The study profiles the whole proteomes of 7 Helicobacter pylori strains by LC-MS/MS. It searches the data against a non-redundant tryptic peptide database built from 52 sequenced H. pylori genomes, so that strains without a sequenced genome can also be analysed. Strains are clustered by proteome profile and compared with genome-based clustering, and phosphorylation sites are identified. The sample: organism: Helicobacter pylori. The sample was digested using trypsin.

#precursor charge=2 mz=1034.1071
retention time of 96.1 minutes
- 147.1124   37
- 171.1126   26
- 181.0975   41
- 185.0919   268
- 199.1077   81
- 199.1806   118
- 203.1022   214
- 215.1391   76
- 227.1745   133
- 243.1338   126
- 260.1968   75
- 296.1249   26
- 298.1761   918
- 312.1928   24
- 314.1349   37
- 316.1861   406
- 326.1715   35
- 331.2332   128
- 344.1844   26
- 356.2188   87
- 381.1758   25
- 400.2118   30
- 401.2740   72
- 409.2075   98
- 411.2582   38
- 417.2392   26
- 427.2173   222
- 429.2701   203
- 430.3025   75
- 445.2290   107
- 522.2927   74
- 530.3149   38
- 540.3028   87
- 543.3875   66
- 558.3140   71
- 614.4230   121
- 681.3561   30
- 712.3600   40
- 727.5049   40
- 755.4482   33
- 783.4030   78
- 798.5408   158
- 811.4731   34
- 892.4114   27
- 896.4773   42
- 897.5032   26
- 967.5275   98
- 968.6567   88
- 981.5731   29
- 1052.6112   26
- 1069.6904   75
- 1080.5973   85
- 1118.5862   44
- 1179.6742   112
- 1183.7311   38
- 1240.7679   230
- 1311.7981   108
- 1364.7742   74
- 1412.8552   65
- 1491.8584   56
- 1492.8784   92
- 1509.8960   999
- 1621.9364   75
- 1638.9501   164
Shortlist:
  TTIIEPTAGNTGIALALVAIK - tentative
  TTIIEPTAGNTGIALALVALK - tentative
Leucine and isoleucine cannot be told apart here.
Neutral mass: 2066.200 Da
Fragment ions (first sequence): 147.1124 = y1+, 171.1126 = int. GI, 181.0975 = int. PT-H2O, 185.0919 = b2-H2O+, 199.1077 = int. PT, 199.1806 = int. II-CO, 203.1022 = b2+, 215.1391 = int. TI, 227.1745 = int. II, 243.1338 = int. IE, 260.1968 = y2+, 298.1761 = b3-H2O+, 316.1861 = b3+, 331.2332 = y3+, 356.2188 = int. IIE, 401.2740 = a4+, 411.2582 = b4-H2O+, 429.2701 = b4+, 430.3025 = y4+, 530.3149 = a5+, 540.3028 = b5-H2O+, 543.3875 = y5+, 558.3140 = b5+, 614.4230 = y6+, 727.5049 = y7+, 755.4482 = y16++, 798.5408 = y8+, 968.6567 = y10+, 1069.6904 = y11+, 1183.7311 = y12+, 1240.7679 = y13+, 1311.7981 = y14+, 1412.8552 = y15+, 1492.8784 = y16-NH3+, 1509.8960 = y16+, 1621.9364 = y17-NH3+, 1638.9501 = y17+